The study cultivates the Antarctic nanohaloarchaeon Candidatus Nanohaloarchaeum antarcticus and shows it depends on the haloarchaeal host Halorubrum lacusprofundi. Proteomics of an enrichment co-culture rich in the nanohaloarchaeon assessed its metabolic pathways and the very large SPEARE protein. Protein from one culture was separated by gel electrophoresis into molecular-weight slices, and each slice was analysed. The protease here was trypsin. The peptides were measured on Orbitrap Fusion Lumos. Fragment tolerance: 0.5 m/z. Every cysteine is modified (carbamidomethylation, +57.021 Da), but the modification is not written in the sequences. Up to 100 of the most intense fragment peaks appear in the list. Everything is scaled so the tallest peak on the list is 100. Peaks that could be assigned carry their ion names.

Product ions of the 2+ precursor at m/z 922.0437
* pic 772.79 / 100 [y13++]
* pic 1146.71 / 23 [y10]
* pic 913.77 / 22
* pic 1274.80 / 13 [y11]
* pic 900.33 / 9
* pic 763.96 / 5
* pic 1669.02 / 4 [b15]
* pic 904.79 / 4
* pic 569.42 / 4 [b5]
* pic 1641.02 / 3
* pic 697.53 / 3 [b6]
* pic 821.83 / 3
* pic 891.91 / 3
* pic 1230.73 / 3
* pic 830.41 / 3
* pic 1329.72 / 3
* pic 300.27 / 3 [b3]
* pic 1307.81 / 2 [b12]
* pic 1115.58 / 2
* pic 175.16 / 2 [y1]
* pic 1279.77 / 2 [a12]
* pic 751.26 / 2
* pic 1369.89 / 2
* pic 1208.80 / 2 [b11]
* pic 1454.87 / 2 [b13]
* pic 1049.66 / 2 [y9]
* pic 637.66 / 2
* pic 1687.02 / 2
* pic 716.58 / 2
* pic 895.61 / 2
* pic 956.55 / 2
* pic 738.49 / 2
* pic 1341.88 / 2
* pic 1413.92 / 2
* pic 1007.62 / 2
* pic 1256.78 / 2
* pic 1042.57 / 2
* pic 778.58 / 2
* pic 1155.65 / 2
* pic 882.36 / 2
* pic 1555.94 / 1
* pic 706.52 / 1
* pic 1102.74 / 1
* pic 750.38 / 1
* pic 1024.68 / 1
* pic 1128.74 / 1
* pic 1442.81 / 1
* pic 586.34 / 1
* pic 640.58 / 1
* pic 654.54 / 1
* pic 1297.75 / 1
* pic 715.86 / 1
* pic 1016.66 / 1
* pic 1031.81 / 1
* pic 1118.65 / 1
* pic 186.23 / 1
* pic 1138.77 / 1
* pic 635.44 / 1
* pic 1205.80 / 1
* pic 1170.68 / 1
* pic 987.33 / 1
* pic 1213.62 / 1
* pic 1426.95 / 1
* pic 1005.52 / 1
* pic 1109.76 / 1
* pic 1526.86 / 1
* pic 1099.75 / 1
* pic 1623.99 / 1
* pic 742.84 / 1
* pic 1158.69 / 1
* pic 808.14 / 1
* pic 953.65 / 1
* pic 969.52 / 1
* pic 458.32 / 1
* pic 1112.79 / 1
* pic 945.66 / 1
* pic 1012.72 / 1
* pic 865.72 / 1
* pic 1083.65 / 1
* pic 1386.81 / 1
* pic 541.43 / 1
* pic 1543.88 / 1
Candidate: ALDLRKPETLAVFTLR
How sure: 99%
Modifications: none | Calculated monoisotopic mass: 1842.0727 Da | Error: +0.1 ppm | Explained intensity: 54% | Backbone bonds with an ion: 8 of 15 | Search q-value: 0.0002 | Neutral mass: 1842.073 Da | Stretches of unproven order: A1-D3, L4-R5, E8-A11, T14-L15